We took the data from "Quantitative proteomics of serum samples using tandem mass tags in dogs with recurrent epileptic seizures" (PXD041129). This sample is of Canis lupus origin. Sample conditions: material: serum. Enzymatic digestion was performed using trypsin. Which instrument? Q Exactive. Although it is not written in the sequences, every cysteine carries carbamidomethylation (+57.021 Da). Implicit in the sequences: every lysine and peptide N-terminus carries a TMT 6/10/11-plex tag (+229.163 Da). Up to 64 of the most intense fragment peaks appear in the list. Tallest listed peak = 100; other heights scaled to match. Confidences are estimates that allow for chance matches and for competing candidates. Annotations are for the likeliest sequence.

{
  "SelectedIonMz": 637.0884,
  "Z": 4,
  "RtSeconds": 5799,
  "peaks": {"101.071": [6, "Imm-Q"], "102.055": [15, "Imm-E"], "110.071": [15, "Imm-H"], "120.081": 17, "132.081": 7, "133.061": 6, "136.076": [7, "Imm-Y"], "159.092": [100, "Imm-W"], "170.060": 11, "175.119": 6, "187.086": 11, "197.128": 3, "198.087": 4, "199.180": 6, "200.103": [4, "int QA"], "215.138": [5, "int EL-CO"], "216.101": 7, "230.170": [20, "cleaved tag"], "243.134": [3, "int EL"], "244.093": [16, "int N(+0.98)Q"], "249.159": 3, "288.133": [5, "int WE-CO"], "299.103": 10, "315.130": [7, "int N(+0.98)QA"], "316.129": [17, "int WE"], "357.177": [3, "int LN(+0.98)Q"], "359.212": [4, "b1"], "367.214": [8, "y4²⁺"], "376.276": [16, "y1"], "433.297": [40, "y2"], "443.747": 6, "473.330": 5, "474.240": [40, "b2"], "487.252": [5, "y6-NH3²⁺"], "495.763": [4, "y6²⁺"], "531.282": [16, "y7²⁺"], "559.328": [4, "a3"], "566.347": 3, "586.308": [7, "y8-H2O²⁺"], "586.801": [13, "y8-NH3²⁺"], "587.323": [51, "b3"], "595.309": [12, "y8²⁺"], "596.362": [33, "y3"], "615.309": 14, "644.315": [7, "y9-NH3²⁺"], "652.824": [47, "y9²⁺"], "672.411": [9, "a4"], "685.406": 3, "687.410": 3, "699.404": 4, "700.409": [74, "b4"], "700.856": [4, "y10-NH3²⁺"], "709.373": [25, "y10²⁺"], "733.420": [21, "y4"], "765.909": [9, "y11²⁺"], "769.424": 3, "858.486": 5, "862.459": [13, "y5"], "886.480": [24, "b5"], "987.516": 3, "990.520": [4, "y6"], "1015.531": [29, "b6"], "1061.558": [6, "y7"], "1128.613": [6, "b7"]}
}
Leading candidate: EDLIWELLN(+0.98)QAQEHYGK (98%)
Modifications: deamidation on N9 | Molecular formula: C110[13C]8H179N25[15N]2O35 | Intensity explained: 84% | Backbone bonds with an ion: 16 of 16 | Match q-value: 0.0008 | Measured neutral mass: 2544.324 Da | Residues the ladder does not order: none